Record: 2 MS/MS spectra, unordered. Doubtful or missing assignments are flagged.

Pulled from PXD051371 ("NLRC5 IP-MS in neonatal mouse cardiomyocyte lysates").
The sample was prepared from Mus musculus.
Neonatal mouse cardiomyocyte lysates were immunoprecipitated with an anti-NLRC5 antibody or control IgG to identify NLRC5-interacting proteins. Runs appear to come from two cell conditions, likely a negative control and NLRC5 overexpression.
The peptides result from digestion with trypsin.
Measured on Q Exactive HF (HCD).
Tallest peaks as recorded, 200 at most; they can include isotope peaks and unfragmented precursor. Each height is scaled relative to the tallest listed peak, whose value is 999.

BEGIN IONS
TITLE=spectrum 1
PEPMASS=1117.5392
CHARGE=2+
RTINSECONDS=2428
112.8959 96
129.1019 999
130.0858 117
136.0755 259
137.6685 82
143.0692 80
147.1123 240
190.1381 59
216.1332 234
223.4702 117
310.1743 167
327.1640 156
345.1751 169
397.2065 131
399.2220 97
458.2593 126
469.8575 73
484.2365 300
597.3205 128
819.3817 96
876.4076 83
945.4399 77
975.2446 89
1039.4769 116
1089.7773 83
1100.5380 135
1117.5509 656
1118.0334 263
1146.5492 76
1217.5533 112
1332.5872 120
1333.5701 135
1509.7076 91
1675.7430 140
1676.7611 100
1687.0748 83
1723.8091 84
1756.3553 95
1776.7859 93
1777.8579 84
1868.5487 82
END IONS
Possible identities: {"SKELTTEIDNNIEQISSYK with a sodium ion in place of a proton (+21.982 Da); the site is not settled": "90%"}
What each peak is: y1 (147.11), y2 (310.17), y3 (397.21), y4 (484.24), y5 (597.32), y7 (876.41), y11 (1332.59), b2 (216.13), b3 (345.18), b4 (458.26), b13 (1509.71), b14^2+ (819.38), y1-18 (129.10), y1-17 (130.09), b3-18 (327.16), immonium Y (136.08)

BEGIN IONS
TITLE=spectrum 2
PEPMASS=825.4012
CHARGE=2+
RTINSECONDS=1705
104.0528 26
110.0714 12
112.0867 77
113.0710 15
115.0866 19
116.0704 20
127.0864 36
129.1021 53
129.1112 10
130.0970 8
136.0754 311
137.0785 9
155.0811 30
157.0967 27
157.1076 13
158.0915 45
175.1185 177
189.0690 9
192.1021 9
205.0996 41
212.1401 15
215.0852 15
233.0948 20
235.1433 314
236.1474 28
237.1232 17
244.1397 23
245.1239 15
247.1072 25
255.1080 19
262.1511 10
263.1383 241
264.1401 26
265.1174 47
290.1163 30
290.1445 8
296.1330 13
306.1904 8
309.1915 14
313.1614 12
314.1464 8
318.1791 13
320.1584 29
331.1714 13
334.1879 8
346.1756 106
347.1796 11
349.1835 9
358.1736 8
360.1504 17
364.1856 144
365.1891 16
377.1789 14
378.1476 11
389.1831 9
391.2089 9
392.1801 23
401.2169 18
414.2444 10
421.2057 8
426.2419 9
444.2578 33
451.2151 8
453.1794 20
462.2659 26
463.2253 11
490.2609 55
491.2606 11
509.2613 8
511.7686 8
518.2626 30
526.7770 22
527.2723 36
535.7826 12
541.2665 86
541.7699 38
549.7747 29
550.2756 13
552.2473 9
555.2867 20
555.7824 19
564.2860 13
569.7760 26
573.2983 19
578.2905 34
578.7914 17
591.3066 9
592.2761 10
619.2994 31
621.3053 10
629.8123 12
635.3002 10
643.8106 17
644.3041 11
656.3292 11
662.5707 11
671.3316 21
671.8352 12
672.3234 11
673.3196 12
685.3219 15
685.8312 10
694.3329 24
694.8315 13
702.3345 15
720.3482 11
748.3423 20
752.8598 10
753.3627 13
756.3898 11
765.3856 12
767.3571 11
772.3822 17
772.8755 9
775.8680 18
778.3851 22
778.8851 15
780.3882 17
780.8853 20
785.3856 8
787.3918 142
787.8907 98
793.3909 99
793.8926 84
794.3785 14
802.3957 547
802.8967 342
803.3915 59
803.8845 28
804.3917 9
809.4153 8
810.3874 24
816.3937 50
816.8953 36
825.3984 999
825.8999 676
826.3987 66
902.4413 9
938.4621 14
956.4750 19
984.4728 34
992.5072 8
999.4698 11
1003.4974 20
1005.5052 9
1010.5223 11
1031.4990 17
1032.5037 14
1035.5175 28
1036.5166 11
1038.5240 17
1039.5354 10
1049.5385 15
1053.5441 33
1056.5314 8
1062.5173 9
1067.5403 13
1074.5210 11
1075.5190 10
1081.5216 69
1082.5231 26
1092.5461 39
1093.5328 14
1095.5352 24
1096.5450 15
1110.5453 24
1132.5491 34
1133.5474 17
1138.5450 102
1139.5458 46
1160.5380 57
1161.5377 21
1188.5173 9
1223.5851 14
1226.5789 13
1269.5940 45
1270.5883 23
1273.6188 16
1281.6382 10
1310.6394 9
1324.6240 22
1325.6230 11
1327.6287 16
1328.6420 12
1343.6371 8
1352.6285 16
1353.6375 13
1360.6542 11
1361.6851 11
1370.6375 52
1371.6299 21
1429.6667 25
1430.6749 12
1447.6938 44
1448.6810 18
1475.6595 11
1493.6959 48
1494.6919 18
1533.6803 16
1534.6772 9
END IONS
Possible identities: {"VYTMGPPREELSS(+27.99)R": "70%", "VYTMGPPREELS(+27.99)SR": "20%"}
Same sequence; the site is what is uncertain.
What each peak is for the first candidate: y1 (175.12), y2 (290.14), y3 (377.18), y4 (490.26), y5 (619.30), y6 (748.34), y9^2+ (549.77), y10^2+ (578.29), y11^2+ (643.81), y12^2+ (694.33), y13^2+ (775.87), b2 (263.14), b3 (364.19), b5 (552.25), b9 (1031.50), b10 (1160.54), b11 (1273.62), b12 (1360.65), y1-18 (157.11), y1-17 (158.09), y3-17 (360.15), y8-17 (984.47), y9-17 (1081.52), y9-17^2+ (541.27), y10-17 (1138.55), y10-17^2+ (569.78), y11-17 (1269.59), y11-17^2+ (635.30), y12-17 (1370.64), y12-18^2+ (685.32), y13-17^2+ (767.36), b3-18 (346.18), b12-17 (1343.64), b12-17^2+ (672.32), a2 (235.14), a9 (1003.50), a10 (1132.55), parent-18^2+ (816.39), parent^2+ (825.40), int(GP-28) (127.09), int(GP) (155.08), int(MG) (189.07), int(TM-28) (205.10), int(TM-18) (215.09), int(TM) (233.09), int(YT-28) (237.12), int(YT-18) (247.11), int(YT) (265.12), int(TMG) (290.12), int(YTMG) (453.18), immonium M (104.05), immonium R-17 (112.09), immonium Y (136.08), immonium Y 13C (137.08), a2 13C (236.15), b2 13C (264.14), b3-18 13C (347.18), b3 13C (365.19), y4 13C (491.26), y9-17^2+ 13C (541.77), y9^2+ 13C (550.28), y10^2+ 13C (578.79), y12^2+ 13C (694.83), parent-18^2+ 13C (816.90), parent^2+ 13C (825.90), parent^2+ 13C2 (826.40), b9 13C (1032.50), y9-17 13C (1082.52), a10 13C (1133.55), y10-17 13C (1139.55), b10 13C (1161.54), y11-17 13C (1270.59), y12-17 13C (1371.63)